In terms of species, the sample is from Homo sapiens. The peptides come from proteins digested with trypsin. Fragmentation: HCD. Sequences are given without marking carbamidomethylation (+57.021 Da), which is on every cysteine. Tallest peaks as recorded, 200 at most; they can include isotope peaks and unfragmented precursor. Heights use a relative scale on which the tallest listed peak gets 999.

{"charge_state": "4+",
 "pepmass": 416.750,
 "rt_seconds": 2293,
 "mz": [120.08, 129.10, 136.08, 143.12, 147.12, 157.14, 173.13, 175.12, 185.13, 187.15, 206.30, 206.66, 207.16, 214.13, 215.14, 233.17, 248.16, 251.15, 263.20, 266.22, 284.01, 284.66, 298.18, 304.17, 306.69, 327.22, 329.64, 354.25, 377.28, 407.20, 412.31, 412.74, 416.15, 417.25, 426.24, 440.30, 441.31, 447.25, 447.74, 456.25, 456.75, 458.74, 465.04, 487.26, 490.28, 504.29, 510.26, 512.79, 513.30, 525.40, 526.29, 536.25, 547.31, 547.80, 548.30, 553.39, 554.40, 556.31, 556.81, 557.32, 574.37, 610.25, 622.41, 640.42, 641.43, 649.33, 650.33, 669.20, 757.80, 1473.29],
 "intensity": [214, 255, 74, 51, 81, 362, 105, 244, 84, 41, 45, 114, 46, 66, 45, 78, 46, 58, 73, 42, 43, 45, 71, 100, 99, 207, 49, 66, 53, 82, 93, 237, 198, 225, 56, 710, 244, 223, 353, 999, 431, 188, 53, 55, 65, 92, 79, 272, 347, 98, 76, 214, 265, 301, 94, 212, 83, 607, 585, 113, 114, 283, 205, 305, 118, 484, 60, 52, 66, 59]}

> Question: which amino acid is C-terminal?
Arginine [R].

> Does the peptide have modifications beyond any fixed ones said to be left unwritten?
None to report.

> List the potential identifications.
{"GRILLSLSYSSRRR": "99%"}

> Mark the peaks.
ion	m/z
y7^2+	456.25
b4	440.30
y9^2+	556.31
y9^2+ iso1	556.81
y7^2+ iso1	456.75
y7-17^2+	447.74
y8^2+ iso1	513.30
b6	640.42
y9-17^2+	547.80
y8^2+	512.79
y9-18^2+	547.31
y1	175.12
b4 iso1	441.31
y6^2+	412.74
y7-18^2+	447.25
b5	553.39
b3	327.22
b6-18	622.41
b6 iso1	641.43
y4	574.37
y9^2+ iso2	557.32
a5	525.40
y9-17^2+ iso1	548.30
a4	412.31
b5 iso1	554.40
immonium Y	136.08
b2	214.13